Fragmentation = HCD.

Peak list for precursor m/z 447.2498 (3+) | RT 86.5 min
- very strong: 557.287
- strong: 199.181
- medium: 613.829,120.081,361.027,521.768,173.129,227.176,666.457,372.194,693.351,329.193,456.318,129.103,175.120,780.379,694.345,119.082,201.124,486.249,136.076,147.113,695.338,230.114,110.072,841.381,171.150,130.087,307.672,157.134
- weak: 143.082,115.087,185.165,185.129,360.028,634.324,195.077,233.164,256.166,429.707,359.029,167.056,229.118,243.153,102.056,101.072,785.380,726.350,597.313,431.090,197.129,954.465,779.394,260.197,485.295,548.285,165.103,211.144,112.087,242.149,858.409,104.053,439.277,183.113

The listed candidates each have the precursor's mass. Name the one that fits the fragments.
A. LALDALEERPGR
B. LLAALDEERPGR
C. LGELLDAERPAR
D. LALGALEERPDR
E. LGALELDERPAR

Option: B; peptide: LLAALDEERPGR. b and y ions matched in the spectrum: 10 for A, 14 for B, 2 for C, 4 for D and 4 for E.

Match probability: 99%
Interpreted peaks: 102.06 [immonium E], 112.09 [immonium R-NH3], 115.09 [int AA-CO], 143.08 [int AA], 157.13 [int LA-CO], 165.10 [y3++], 175.12 [y1], 185.13 [int LA], 199.18 [a2], 201.12 [int LD-CO], 227.18 [b2], 229.12 [int LD], 243.15 [y4++], 256.17 [int LAA], 307.67 [y5++], 329.19 [y3], 372.19 [y6++], 429.71 [y7++], 485.30 [y4], 486.25 [y8++], 521.77 [y9++], 548.29 [y10-H2O++], 557.29 [y10++], 597.31 [y5-NH3], 613.83 [y11++], 726.35 [y6-NH3], 841.38 [y7-NH3], 858.41 [y7], 954.47 [y8-NH3]